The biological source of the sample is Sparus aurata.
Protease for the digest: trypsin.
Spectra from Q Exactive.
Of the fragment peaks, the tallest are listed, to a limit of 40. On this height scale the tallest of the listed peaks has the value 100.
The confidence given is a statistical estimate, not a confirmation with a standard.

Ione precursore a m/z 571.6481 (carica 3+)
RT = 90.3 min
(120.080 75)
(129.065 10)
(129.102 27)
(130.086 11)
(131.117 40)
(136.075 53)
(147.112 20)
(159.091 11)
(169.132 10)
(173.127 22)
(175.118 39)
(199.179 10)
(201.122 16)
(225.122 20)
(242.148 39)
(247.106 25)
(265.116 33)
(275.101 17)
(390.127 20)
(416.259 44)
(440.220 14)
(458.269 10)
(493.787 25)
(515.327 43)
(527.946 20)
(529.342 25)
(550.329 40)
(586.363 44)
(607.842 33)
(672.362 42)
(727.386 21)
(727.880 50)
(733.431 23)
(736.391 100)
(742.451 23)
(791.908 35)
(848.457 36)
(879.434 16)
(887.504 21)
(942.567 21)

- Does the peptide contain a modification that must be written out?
  No.

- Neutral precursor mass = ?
  Evaluating 3 × (m/z − 1.00728) gives 1711.922 Da.

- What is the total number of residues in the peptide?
  Its length is 15 residues.

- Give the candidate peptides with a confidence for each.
  LQQEDLAAIEAVTRR [confident]

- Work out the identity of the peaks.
  y1 175.12, b2-NH3 225.12, b2 242.15, y8 2+ 458.27, y9 2+ 493.79, y10 2+ 550.33, y11 2+ 607.84, y12 2+ 672.36, y13-H2O 2+ 727.39, y13-NH3 2+ 727.88, y13 2+ 736.39, y14-NH3 2+ 791.91
Likely interfering peptide: EYDFAVAVAR, charge 2, m/z 570.79; its peaks: y4 416.26, y5 515.33, y6 586.36, y7 733.43, y8 848.46